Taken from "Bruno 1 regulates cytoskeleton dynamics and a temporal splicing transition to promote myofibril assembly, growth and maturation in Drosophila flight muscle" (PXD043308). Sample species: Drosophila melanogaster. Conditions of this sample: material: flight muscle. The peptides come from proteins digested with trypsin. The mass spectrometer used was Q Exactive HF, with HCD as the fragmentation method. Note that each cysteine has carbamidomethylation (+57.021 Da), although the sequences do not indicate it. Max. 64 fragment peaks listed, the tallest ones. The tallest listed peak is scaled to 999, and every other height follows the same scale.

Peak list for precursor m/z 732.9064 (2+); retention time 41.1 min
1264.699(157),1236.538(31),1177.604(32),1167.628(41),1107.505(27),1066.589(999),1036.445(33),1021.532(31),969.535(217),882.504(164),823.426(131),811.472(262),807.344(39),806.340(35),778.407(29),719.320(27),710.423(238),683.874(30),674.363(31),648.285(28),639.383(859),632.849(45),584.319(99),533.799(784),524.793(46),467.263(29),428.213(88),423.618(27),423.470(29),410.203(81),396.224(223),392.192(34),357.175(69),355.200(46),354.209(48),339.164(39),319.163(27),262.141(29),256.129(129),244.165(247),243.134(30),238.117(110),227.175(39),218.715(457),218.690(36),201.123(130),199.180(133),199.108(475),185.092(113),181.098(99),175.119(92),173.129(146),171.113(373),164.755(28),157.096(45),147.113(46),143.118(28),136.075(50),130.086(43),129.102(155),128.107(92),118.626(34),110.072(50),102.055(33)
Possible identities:
#1 VTPTPSATAPGLQPK (0.99)
Mods: none
Formula: C65H109N17O21
Monoisotopic mass: 1463.7984 Da
Mass error: -0.1 ppm
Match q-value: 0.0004
Source protein: [F-actin]-monooxygenase Mical (Mical, Q86BA1)
Taxon: Drosophila melanogaster
Measured neutral mass: 1463.798 Da
Fragment assignments:
1066.59	y11
639.38	y6
533.80	y11++
199.11	int TP
171.11	int GL
811.47	y8
244.17	y2
710.42	y7
396.22	int PGLQ
969.54	y10
882.50	y9
1264.70	y13
129.10	y1-H2O
173.13	a2
201.12	b2
256.13	int PSA
185.09	int PS
238.12	int PSA-H2O
584.32	y12++
181.10	int TP-H2O
428.21	int PSATA
357.18	int TPSA
355.20	y3-NH3
147.11	y1
524.79	y11-H2O++
157.10	int PS-CO
632.85	y13++
130.09	y1-NH3
1167.63	y12
674.36	y14-H2O++
143.12	int GL-CO